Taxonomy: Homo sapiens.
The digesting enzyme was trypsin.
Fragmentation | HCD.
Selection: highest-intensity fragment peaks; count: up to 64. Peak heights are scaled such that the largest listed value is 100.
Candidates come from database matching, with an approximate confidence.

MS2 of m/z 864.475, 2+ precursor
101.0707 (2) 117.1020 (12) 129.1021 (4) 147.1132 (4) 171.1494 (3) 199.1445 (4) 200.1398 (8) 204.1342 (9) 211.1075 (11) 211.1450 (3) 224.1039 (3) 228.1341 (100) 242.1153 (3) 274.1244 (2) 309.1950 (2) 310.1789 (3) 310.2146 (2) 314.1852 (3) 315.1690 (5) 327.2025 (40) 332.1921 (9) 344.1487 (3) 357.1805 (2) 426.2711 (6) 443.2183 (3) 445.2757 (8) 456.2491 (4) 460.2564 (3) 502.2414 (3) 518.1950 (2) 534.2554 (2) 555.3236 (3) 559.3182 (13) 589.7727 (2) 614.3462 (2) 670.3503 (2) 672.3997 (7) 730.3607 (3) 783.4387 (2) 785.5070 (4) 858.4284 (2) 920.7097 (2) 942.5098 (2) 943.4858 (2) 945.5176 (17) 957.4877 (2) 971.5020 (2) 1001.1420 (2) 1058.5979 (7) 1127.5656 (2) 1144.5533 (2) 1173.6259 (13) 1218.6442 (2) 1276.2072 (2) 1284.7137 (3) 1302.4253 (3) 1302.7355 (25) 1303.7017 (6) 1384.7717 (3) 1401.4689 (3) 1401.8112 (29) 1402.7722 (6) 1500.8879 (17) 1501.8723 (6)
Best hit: VQVVEDIC(cam)LLNIQGK
Probability: 99%
Competing matches: none in contention
Modifications: carbamidomethylation on C8
Elemental formula: C75H130N20O24S
Theoretical neutral mass: 1726.9288 Da
Matched intensity: 59%
Backbone bonds with an ion: 12 of 14
Source protein: EMILIN-2 (EMILIN2, Q9BXX0)
Location: 546-560
Taxon: Homo sapiens
Precursor neutral mass: 1726.935 Da
Interpreted peaks: 101.0707 = immonium Q, 129.1021 = y1-H2O, 147.1132 = y1, 171.1494 = int VV-CO, 199.1445 = int VV, 200.1398 = a2, 204.1342 = y2, 211.1075 = b2-NH3, 228.1341 = b2, 309.1950 = b3-H2O, 310.1789 = b3-NH3, 315.1690 = y3-NH3, 327.2025 = b3, 332.1921 = y3, 426.2711 = b4, 445.2757 = y4, 518.1950 = int EDIC(cam), 559.3182 = y5, 672.3997 = y6, 945.5176 = y8, 1058.5979 = y9, 1173.6259 = y10